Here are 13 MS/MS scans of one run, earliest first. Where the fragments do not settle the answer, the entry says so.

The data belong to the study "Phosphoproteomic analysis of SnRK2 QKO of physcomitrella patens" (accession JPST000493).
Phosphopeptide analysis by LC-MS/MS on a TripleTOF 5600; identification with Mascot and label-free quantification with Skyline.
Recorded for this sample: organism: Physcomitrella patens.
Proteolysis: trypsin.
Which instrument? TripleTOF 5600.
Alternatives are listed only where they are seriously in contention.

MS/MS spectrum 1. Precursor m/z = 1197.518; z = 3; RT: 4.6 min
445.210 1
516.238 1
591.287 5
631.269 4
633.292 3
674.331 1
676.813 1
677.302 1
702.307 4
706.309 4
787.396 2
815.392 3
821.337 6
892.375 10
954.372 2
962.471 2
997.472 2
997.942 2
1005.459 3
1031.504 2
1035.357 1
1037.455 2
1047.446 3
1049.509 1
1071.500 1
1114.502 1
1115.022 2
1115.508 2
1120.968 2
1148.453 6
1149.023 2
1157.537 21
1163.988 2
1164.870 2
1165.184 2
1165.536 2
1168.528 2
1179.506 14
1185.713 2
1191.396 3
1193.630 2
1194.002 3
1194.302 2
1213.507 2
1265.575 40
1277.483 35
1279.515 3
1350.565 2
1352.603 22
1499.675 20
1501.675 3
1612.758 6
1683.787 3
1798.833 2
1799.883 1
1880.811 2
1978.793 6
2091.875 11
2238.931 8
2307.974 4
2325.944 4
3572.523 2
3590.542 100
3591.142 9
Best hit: S[Phospho]NSFRDTM[Oxidation]IEPPSYADAIFSPYLADDSNGSAR
Certainty: 40%
Competing matches: SNS[Phospho]FRDTM[Oxidation]IEPPSYADAIFSPYLADDSNGSAR (35%); SNSFRDT[Phospho]M[Oxidation]IEPPSYADAIFSPYLADDSNGSAR (15%)
The fragments leave the site open.
Peak assignments for the leading candidate: internal PPSY at 445.210, y6 at 591.287, internal PPSYAD at 631.269, y12^2+ at 633.292, y13^2+ at 676.813, y7 at 706.309, y8 at 821.337, y9 at 892.375, b16^2+ at 954.372, y10 at 1005.459, b8 at 1035.357, b20-H3PO4^2+ at 1114.502, b9 at 1148.453, y22-NH3^2+ at 1149.023, y22^2+ at 1157.537, p-H3PO4^3+ at 1164.870, y11 at 1168.528, b10-H3PO4 at 1179.506, y12 at 1265.575, b10 at 1277.483, y13 at 1352.603, y14 at 1499.675, y15 at 1612.758, y16 at 1683.787, y17 at 1798.833, b17-H3PO4 at 1880.811, b17 at 1978.793, b18 at 2091.875, b19 at 2238.931, b20-H2O at 2307.974, b20 at 2325.944, p at 3590.542

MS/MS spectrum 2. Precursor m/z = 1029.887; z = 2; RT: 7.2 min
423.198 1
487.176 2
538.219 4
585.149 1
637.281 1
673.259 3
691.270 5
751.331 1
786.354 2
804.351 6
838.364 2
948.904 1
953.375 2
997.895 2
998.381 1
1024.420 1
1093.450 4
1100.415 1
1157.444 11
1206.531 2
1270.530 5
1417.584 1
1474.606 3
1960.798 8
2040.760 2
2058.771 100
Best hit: GSGS[Phospho]TDGFIGM[Oxidation]DSNVDM[Oxidation]EK
Certainty: 45%
Competing matches: GS[Phospho]GSTDGFIGM[Oxidation]DSNVDM[Oxidation]EK (40%); GSGST[Phospho]DGFIGM[Oxidation]DSNVDM[Oxidation]EK (15%)
The fragments leave the site open.
Peak assignments for the leading candidate: y3 at 423.198, b6-H3PO4 at 487.176, y4 at 538.219, b6 at 585.149, y5 at 637.281, b8-H3PO4 at 691.270, y6 at 751.331, b9-H3PO4 at 804.351, y7 at 838.364, y8 at 953.375, y9 at 1100.415, y10 at 1157.444, y11-CH4SO at 1206.531, y11 at 1270.530, y12 at 1417.584, y13 at 1474.606, p at 2058.771

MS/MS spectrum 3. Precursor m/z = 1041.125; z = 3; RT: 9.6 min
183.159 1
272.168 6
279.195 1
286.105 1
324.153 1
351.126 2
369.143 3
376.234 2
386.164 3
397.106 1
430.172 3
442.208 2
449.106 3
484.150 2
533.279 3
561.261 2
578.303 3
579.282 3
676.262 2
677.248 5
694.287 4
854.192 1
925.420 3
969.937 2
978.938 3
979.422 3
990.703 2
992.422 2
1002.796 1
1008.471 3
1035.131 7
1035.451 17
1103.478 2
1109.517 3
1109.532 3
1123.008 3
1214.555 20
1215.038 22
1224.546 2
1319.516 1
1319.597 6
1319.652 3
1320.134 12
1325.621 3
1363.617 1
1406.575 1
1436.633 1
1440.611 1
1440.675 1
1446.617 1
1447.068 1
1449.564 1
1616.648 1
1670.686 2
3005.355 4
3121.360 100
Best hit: QTSS[Phospho]PLPSSSLGTQTEDTDSPASGETAHPR
Certainty: 50%
Competing matches: QTS[Phospho]SPLPSSSLGTQTEDTDSPASGETAHPR (25%); QT[Phospho]SSPLPSSSLGTQTEDTDSPASGETAHPR (15%)
The fragments leave the site open.
Peak assignments for the leading candidate: y2 at 272.168, b4-H3PO4 at 386.164, b4 at 484.150, b6-H2O at 676.262, b6-NH3 at 677.248, b6 at 694.287, y19-H2O^2+ at 969.937, y19^2+ at 978.938, p-H3PO4^3+ at 1008.471, p-H2O^3+ at 1035.131, p-NH3^3+ at 1035.451, y11 at 1109.532, y24^2+ at 1214.555, y12 at 1224.546, y26^2+ at 1319.597, y13 at 1325.621, y14 at 1440.611, y28^2+ at 1446.617, p at 3121.360

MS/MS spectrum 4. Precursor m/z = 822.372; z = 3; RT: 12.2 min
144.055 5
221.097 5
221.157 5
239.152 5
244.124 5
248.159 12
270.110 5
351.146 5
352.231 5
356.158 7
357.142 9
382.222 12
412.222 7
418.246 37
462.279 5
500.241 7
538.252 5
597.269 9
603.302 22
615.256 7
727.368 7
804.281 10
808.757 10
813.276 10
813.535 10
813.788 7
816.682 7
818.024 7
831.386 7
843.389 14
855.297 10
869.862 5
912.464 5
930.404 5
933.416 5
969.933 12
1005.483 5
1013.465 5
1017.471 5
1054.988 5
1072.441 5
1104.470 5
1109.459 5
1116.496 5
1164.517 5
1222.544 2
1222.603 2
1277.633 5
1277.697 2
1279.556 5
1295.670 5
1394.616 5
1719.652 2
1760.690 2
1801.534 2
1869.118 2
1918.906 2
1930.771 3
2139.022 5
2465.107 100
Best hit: SPGDGLSLTDEPAETS[Phospho]PKPEETK
Certainty: 75%
Competing matches: SPGDGLSLTDEPAET[Phospho]SPKPEETK (15%)
The fragments leave the site open.
Peak assignments for the leading candidate: y2 at 248.159, internal PGD at 270.110, b4 at 357.142, y5 at 603.302, b8 at 727.368, p-NH3^3+ at 816.682, y15^2+ at 869.862, y17^2+ at 969.933, y18-H2O^2+ at 1017.471, y19^2+ at 1054.988, b21^2+ at 1109.459, b13-H2O at 1222.544, y11-NH3 at 1279.556, y12-H3PO4 at 1295.670, p at 2465.107

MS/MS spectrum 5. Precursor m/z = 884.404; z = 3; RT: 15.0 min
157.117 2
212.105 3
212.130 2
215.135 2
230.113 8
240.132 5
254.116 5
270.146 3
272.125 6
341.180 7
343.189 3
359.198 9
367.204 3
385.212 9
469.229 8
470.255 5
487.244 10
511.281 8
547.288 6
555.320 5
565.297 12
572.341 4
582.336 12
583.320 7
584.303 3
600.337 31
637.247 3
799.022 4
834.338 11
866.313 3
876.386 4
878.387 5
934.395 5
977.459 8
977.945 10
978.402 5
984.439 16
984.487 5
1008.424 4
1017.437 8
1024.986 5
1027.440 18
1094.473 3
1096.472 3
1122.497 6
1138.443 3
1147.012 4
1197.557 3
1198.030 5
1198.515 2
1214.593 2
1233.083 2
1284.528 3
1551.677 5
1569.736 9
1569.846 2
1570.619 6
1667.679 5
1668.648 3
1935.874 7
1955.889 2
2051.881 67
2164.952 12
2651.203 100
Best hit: ASVTQIPSSLPTSGSSS[Phospho]PNSGHETSR
Certainty: 60%
Competing matches: ASVTQIPSSLPTSGSS[Phospho]SPNSGHETSR (10%); ASVTQIPSSLPTSGS[Phospho]SSPNSGHETSR (10%); ASVTQIPSSLPTS[Phospho]GSSSPNSGHETSR (5%); anything else (15%)
The fragments leave the site open.
Peak assignments for the leading candidate: internal PN at 212.105, internal TQ at 230.113, b3-H2O at 240.132, internal PSS-H2O at 254.116, internal PSS at 272.125, b4-H2O at 341.180, b4 at 359.198, internal IPSS at 385.212, a6 at 572.341, b6 at 600.337, y16^2+ at 834.338, y18^2+ at 934.395, y20-H3PO4^2+ at 977.459, y9 at 984.439, y20-H2O^2+ at 1017.437, y22^2+ at 1147.012, y15 at 1570.619, y16 at 1667.679, y20 at 2051.881, y21 at 2164.952, p at 2651.203

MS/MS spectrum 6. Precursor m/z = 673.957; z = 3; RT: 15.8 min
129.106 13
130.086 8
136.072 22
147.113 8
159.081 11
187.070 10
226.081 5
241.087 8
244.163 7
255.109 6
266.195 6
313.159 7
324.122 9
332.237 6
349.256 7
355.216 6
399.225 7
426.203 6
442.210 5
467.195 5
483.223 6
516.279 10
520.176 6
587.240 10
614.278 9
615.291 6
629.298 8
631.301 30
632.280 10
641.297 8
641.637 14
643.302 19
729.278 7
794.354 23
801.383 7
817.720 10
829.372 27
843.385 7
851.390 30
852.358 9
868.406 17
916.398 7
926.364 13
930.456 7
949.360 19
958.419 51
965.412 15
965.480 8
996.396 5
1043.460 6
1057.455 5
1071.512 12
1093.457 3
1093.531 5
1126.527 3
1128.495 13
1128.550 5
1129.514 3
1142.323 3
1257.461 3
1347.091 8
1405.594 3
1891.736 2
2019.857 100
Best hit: DAEDRLEELGYDS[Phospho]DGKK
Certainty: 99%
Calculated monoisotopic mass: 2018.8470 Da
Intensity explained: 56%
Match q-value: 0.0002
Order taken from the database: D1-A2, E3-R5, L6-E7, D12-K16
Peak assignments: y1-NH3 at 130.086, y1 at 147.113, b2 at 187.070, y8-H3PO4^2+ at 426.203, y5-H3PO4 at 516.279, b5 at 587.240, y6-H3PO4 at 631.301, p-H3PO4^3+ at 641.297, p-H3PO4^3+ 13C at 641.637, y6 at 729.278, y7-H3PO4 at 794.354, b7 at 829.372, y8-H3PO4 at 851.390, y15-H3PO4^2+ at 868.406, y8 at 949.360, b8 at 958.419, b9 at 1071.512, y10-H3PO4 at 1093.531, b10 at 1128.495, p at 2019.857

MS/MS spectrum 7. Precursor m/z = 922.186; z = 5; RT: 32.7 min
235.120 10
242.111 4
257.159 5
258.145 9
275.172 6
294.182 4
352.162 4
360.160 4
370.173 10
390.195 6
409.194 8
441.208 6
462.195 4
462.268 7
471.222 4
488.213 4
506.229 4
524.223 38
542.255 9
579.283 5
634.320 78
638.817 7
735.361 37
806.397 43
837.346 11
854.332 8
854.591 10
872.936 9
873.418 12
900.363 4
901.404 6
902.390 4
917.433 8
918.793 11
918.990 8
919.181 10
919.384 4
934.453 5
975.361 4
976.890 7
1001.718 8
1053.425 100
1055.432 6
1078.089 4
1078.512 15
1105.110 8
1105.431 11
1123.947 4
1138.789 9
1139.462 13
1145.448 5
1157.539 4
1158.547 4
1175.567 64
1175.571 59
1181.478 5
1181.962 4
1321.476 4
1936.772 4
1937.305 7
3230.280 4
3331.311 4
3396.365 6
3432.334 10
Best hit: RHDDPTDTDPHYDEEEYEES[Phospho]PHASSPLTTPGSQATPFDQK
Certainty: 35%
Competing matches: RHDDPTDTDPHYDEEEYEESPHASS[Phospho]PLTTPGSQATPFDQK (30%); RHDDPTDTDPHYDEEEYEESPHAS[Phospho]SPLTTPGSQATPFDQK (10%); RHDDPTDTDPHYDEEEY[Phospho]EESPHASSPLTTPGSQATPFDQK (5%); anything else (20%)
The fragments leave the site open.
Peak assignments for the leading candidate: internal PH at 235.120, internal PGS at 242.111, y2-H2O at 257.159, y2-NH3 at 258.145, y2 at 275.172, internal PGSQ at 370.173, y3 at 390.195, b3 at 409.194, internal PGSQA at 441.208, internal PFDQ at 488.213, b4 at 524.223, internal PGSQAT at 542.255, y11-H2O^2+ at 579.283, y5 at 634.320, y12^2+ at 638.817, y6 at 735.361, y7 at 806.397, b7 at 837.346, y17-NH3^2+ at 872.936, y8-NH3 at 917.433, p-NH3^5+ at 918.793, p-NH3^5+ 13C at 918.990, y8 at 934.453, b16^2+ at 976.890, b9 at 1053.425, y10 at 1078.512, y11-H2O at 1157.539, y11-NH3 at 1158.547, y11 at 1175.571, b34^2+ at 1936.772, b27 at 3230.280, b28 at 3331.311, b29 at 3432.334

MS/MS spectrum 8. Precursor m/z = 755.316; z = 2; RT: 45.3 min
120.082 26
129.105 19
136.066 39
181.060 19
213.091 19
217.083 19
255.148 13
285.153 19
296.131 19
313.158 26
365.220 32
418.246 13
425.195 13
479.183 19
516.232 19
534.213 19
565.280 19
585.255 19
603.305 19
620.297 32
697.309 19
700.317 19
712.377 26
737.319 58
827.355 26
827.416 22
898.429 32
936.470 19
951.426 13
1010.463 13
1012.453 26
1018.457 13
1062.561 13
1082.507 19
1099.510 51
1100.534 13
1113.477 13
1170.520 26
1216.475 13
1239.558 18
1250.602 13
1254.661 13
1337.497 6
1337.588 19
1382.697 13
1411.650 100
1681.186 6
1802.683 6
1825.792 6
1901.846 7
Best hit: TAS[Phospho]ASNADFEAAFK
Certainty: 75%
Competing matches: T[Phospho]ASASNADFEAAFK (20%)
The fragments leave the site open.
Peak assignments for the leading candidate: immonium F at 120.082, y3 at 365.220, y4-H2O at 418.246, b7-H3PO4 at 585.255, y12-H3PO4^2+ at 620.297, y6 at 712.377, y8 at 898.429, y10 at 1099.510, y11 at 1170.520, b12 at 1216.475, y12-H3PO4 at 1239.558

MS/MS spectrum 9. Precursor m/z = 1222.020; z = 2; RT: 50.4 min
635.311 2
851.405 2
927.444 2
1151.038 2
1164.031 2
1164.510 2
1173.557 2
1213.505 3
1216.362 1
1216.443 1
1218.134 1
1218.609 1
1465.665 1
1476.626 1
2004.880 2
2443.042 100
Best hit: GITS[Phospho]PPTEDSGGGGGELSEPM[Oxidation]PFK
Certainty: 50%
Competing matches: GIT[Phospho]SPPTEDSGGGGGELSEPM[Oxidation]PFK (10%); anything else (40%)
The fragments leave the site open.
Peak assignments for the leading candidate: y5 at 635.311, y7 at 851.405, p-NH3^2+ at 1213.505, y15 at 1465.665, y20 at 2004.880, p at 2443.042

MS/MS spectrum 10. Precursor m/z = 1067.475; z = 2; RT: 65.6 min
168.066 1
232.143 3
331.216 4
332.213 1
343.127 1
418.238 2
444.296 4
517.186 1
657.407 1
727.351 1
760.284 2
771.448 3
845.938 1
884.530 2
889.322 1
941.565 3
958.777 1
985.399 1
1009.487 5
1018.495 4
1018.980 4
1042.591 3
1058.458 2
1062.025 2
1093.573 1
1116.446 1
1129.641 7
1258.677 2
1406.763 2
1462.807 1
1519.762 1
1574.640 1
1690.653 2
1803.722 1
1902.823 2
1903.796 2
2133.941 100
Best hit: GESSSS[Phospho]GGFESTGLNNVIVGR
Certainty: 30%
Competing matches: GESS[Phospho]SSGGFESTGLNNVIVGR (30%); GESSS[Phospho]SGGFESTGLNNVIVGR (20%); GES[Phospho]SSSGGFESTGLNNVIVGR (15%)
The fragments leave the site open.
Peak assignments for the leading candidate: y2 at 232.143, b4-H2O at 343.127, y4 at 444.296, b6-H3PO4 at 517.186, y6 at 657.407, y7 at 771.448, y8 at 884.530, y9 at 941.565, p-H3PO4^2+ at 1018.495, y10 at 1042.591, p-H2O^2+ at 1058.458, y11 at 1129.641, y12 at 1258.677, y15 at 1519.762, b17 at 1690.653, b18 at 1803.722, b19 at 1902.823, p at 2133.941

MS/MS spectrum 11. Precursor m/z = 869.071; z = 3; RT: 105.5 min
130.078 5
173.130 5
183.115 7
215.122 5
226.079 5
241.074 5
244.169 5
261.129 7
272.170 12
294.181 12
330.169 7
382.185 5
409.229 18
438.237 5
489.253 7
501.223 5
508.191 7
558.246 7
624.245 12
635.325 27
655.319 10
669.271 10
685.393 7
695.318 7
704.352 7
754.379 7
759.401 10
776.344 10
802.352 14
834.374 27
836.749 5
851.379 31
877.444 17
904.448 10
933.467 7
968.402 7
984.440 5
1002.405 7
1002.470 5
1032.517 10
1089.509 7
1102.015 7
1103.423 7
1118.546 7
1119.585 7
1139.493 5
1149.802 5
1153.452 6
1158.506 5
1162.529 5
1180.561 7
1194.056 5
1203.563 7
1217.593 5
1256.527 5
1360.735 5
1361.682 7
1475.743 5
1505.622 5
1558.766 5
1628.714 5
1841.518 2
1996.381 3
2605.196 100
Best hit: VTENGGLT[Phospho]PVVNQLTSLS[Phospho]PEHPR
Certainty: 75%
Competing matches: VTENGGLTPVVNQLTS[Phospho]LS[Phospho]PEHPR (5%); anything else (20%)
The fragments leave the site open.
Peak assignments for the leading candidate: a2 at 173.130, b2-H2O at 183.115, y4-NH3^2+ at 261.129, y2 at 272.170, b3 at 330.169, y3 at 409.229, b5 at 501.223, b6 at 558.246, y5 at 635.325, y6-H3PO4 at 704.352, b8-H3PO4 at 754.379, y15^2+ at 877.444, y8-H3PO4 at 904.448, y8-H2O at 984.440, y19-H3PO4^2+ at 1032.517, b21-H3PO4^2+ at 1118.546, b21-H2O^2+ at 1158.506, y21-H2O^2+ at 1194.056, p at 2605.196

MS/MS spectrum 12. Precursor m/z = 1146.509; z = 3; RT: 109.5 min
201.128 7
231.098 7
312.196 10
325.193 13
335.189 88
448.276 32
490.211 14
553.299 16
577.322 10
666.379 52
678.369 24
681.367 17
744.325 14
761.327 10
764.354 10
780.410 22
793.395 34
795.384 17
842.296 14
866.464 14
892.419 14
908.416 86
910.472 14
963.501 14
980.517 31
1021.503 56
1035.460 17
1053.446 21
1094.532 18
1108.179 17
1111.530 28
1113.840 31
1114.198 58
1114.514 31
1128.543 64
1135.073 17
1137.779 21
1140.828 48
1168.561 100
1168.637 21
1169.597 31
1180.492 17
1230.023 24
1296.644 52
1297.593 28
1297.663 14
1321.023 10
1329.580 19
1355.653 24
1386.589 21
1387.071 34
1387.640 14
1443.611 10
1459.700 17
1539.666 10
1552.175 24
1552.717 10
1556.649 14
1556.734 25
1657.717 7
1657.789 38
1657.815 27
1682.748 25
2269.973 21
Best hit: VEPNLLNEANNM[Oxidation]SNGS[Phospho]PTYQFLDDTEISTK
Certainty: 90%
Competing matches: VEPNLLNEANNM[Oxidation]S[Phospho]NGSPTYQFLDDTEISTK (5%)
The fragments leave the site open.
Calculated monoisotopic mass: 3436.5018 Da
Intensity explained: 55%
Order taken from the database: V1-P3, N4-L5, E8-A9, N11-M12, S13-S16, P17-T18, S28-K30
Peak assignments for the leading candidate: internal TE at 231.098, y3 at 335.189, y4 at 448.276, b5 at 553.299, y5 at 577.322, b6 at 666.379, y6 at 678.369, b7 at 780.410, y7 at 793.395, y16-H3PO4^2+ at 892.419, y8 at 908.416, b9 at 980.517, y9 at 1021.503, b10 at 1094.532, p-H3PO4^3+ at 1113.840, p-NH3^3+ at 1140.828, y10 at 1168.561, y11 at 1296.644, y23-NH3^2+ at 1321.023, b12 at 1355.653, y24^2+ at 1386.589, y12 at 1459.700, b14-NH3 at 1539.666, y27^2+ at 1556.649, y14 at 1657.789, b16-H3PO4 at 1682.748, b20 at 2269.973

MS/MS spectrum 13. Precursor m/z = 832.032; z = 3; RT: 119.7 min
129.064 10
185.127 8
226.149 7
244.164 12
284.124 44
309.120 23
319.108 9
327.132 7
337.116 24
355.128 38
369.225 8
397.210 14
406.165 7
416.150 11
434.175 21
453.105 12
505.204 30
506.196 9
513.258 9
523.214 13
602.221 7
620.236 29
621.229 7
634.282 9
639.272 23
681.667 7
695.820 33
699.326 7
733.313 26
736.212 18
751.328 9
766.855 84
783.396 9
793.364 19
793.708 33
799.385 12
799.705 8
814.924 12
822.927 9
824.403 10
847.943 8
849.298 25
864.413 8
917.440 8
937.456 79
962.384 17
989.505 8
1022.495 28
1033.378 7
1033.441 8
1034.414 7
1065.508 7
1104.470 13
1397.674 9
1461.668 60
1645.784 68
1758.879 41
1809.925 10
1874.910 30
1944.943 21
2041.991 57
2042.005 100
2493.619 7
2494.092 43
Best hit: [Gln->pyro-Glu]-QSSS[Phospho]PADLLAAINEREDEM[Oxidation]NPK
Certainty: 60%
Competing matches: [Gln->pyro-Glu]-QS[Phospho]SSPADLLAAINEREDEM[Oxidation]NPK (25%); [Gln->pyro-Glu]-QSS[Phospho]SPADLLAAINEREDEM[Oxidation]NPK (15%)
The fragments leave the site open.
Peak assignments for the leading candidate: internal LA at 185.127, y2 at 244.164, internal PAD at 284.124, b4-H3PO4 at 355.128, internal PADL at 397.210, b4 at 453.105, b6-H3PO4 at 523.214, y5 at 634.282, y10^2+ at 639.272, y11^2+ at 695.820, b7 at 736.212, b8-H3PO4 at 751.328, y13^2+ at 766.855, p-H3PO4^3+ at 799.385, b16-H3PO4^2+ at 824.403, b8 at 849.298, b9-H3PO4 at 864.413, y16^2+ at 937.456, b9 at 962.384, b10 at 1033.441, b11 at 1104.470, y12-CH4SO at 1397.674, y12 at 1461.668, y14 at 1645.784, y15 at 1758.879, y17 at 1944.943, y18 at 2041.991, p at 2494.092